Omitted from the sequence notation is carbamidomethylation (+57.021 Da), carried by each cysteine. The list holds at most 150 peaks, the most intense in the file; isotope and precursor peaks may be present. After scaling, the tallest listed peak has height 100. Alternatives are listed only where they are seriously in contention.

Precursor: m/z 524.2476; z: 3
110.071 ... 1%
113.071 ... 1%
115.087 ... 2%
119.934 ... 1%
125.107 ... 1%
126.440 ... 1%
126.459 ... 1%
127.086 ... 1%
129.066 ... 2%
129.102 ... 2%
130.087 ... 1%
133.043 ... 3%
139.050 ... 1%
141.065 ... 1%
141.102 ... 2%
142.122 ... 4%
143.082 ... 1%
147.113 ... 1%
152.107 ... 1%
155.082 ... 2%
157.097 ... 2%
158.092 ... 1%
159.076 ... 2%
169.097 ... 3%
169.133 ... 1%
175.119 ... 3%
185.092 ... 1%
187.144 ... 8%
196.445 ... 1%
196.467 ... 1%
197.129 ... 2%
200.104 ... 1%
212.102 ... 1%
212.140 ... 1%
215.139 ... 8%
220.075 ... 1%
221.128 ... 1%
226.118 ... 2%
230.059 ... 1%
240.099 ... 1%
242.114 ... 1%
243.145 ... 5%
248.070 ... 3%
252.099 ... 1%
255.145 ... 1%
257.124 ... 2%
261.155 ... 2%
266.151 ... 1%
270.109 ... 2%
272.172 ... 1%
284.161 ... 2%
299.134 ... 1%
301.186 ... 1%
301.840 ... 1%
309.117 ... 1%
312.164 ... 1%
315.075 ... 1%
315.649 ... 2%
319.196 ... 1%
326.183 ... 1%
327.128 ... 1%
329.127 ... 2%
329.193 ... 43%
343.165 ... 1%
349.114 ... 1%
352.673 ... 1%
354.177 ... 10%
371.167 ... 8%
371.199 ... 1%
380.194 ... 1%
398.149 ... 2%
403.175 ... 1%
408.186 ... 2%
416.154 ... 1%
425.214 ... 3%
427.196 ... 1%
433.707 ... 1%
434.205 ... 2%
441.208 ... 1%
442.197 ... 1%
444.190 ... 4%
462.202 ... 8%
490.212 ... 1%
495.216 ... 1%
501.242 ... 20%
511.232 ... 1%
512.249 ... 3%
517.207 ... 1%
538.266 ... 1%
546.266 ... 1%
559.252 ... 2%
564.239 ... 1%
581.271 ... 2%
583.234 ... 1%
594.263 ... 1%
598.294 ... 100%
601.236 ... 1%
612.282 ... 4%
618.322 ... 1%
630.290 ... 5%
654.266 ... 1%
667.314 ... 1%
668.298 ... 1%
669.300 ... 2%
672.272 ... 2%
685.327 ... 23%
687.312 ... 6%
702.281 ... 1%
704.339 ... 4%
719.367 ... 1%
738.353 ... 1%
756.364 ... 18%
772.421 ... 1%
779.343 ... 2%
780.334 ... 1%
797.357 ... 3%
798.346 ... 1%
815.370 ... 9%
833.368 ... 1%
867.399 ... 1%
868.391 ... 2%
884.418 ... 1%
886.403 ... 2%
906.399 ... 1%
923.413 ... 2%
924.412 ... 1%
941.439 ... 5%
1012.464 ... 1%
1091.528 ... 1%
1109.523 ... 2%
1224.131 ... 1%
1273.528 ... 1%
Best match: LTSCPAGQASPGDGPR
Estimated confidence: 99%
Molecular formula: C63H103N21O24S
Theoretical neutral mass: 1569.7206 Da
Precursor error: +0.3 ppm
Explained intensity: 82%
Backbone bonds with an ion: 12 of 15
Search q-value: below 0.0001
Assignments: {"127.09": "internal-PG-CO", "129.07": "internal-AG", "133.04": "imm(C(cam))", "141.07": "internal-AS-H2O", "141.10": "internal-PA-CO", "155.08": "internal-PG", "157.10": "internal-SP-CO", "158.09": "y1-NH3+", "159.08": "internal-AS", "169.10": "internal-PA", "175.12": "y1+", "185.09": "internal-SP", "187.14": "a2+", "197.13": "b2-H2O+", "200.10": "internal-QA", "215.14": "b2+", "220.08": "internal-SC-CO", "226.12": "internal-PAG", "230.06": "internal-SC-H2O", "242.11": "internal-SPG", "248.07": "internal-SC", "255.15": "y2-NH3+", "257.12": "internal-AGQ", "270.11": "internal-PGD", "272.17": "y2+", "284.16": "b3-H2O+", "312.16": "y3-NH3+", "327.13": "internal-PGDG", "329.13": "internal-CPA", "329.19": "y3+", "343.17": "y7++", "354.18": "internal-PAGQ", "425.21": "internal-PAGQA", "427.20": "y4-NH3+", "433.71": "y9-H2O++", "434.21": "y9-NH3++", "444.19": "b4-H2O+", "462.20": "b4+", "501.24": "y5+", "512.25": "internal-PAGQAS", "546.27": "y12-H2O++", "559.25": "b5+", "581.27": "y6-NH3+", "598.29": "y6+", "612.28": "b6-H2O+", "630.29": "b6+", "667.31": "y7-H2O+", "668.30": "y7-NH3+", "669.30": "b7-H2O+", "685.33": "y7+", "687.31": "b7+", "738.35": "y8-H2O+", "756.36": "y8+", "797.36": "b8-H2O+", "798.35": "b8-NH3+", "815.37": "b8+", "867.40": "y9-NH3+", "868.39": "b9-H2O+", "884.42": "y9+", "886.40": "b9+", "941.44": "y10+", "1091.53": "y12-H2O+", "1109.52": "y12+"}

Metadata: The sample originates from Sordaria macrospora. Conditions of this sample: strain: R19027 (wild type); genotype: wild type; genome: PRJNA391581; material: mycelium; time: 7 days; medium: BMM liquid medium; method: trypsin digestion, pH 8. Protein cleavage by trypsin.